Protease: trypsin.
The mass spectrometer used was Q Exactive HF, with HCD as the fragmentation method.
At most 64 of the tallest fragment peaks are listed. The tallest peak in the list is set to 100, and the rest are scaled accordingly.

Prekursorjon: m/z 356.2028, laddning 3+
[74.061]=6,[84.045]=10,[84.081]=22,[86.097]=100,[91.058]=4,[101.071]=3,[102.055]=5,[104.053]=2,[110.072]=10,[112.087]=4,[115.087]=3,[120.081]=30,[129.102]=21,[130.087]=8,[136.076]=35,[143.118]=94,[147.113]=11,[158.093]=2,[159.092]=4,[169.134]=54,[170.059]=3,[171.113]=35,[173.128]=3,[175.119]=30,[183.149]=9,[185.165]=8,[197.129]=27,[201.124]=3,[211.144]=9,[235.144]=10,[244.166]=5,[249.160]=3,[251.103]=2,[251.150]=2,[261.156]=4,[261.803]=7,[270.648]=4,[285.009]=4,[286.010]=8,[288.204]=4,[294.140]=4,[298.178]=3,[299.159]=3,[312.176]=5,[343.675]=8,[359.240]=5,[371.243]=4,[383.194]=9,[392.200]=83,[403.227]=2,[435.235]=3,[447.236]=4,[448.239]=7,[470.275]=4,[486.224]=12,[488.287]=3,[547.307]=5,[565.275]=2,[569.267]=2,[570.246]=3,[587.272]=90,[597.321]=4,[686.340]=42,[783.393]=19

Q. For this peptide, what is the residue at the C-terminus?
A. It is arginine (R).

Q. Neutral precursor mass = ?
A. First m/z − 1.00728, then × 3: 1065.587 Da.

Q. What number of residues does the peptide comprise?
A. Residue count: 9.

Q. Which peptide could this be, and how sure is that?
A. AVLPVTC(pam)HR
Confidence: 0.90

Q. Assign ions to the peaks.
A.
74.06,T immonium
86.10,L/I immonium
110.07,H immonium
112.09,R-NH3 immonium
143.12,a(2)
158.09,y(1)-NH3
169.13,internal PV-CO
171.11,b(2)
173.13,internal VT-CO
175.12,y(1)
183.15,internal LP-CO
197.13,internal PV
201.12,internal VT
211.14,internal LP
261.80,y(6)^3+
294.14,y(4)^2+
298.18,internal PVT
312.18,y(2)
343.68,y(5)^2+
383.19,y(6)-H2O^2+
392.20,y(6)^2+
486.22,y(3)
569.27,y(4)-H2O
570.25,y(4)-NH3
587.27,y(4)
686.34,y(5)
783.39,y(6)